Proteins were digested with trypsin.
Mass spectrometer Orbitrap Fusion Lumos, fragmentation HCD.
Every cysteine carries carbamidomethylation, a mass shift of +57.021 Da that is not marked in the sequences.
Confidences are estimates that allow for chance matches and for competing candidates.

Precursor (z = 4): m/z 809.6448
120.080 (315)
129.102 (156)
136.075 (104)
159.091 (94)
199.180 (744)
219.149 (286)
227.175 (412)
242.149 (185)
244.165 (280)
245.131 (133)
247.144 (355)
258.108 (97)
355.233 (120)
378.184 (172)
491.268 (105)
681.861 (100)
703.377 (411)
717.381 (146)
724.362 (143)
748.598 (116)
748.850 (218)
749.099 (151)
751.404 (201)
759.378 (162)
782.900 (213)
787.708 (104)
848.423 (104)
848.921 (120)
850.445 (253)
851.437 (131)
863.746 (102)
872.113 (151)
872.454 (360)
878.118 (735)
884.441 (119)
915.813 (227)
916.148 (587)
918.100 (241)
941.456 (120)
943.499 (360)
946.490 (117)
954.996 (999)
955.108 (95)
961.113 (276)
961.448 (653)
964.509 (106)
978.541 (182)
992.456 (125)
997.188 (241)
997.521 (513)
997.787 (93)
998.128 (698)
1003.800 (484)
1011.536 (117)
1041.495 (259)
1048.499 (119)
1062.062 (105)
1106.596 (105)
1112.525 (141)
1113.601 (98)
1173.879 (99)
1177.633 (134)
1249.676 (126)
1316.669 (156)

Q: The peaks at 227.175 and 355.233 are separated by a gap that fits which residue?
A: Spacing 128.058 -> glutamine (Q), residue mass 128.059.

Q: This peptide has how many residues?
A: The peptide is 28 residues long.

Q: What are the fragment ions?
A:
* 199.180 = a2
* 998.128 = b26^3+
* 961.448 = y25^3+ isotope
* 1003.800 = y26^3+
* 227.175 = b2
* 703.377 = y6
* 120.080 = F immonium
* 244.165 = y2
* 961.113 = y25^3+
* 1041.495 = y27^3+
* 850.445 = y7
* 918.100 = y24^3+
* 782.900 = y14^2+
* 242.149 = LQ internal
* 978.541 = y8
* 129.102 = y1-18
* 717.381 = y13^2+
* 1112.525 = y20^2+
* 1177.633 = y10
* 355.233 = b3
* 941.456 = y17^2+
* 848.921 = y15^2+ isotope
* 1048.499 = y19^2+
* 1106.596 = y9
* 136.075 = Y immonium
* 787.708 = y21^3+
* 848.423 = y15^2+
* 863.746 = y23^3+
* 681.861 = y12^2+
* 258.108 = QE internal

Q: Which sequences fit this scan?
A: ILQEYVEHQVDDAMMANAAQKFPFNTPK (firm)

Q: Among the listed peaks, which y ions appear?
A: y2, y6, y7, y8, y9, y10, y12, y13, y14, y15, y17, y19, y20, y21, y23, y24, y25, y26 and y27.

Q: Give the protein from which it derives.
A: Asparagine synthetase [glutamine-hydrolyzing] (ASNS, P08243), residues 484 to 511.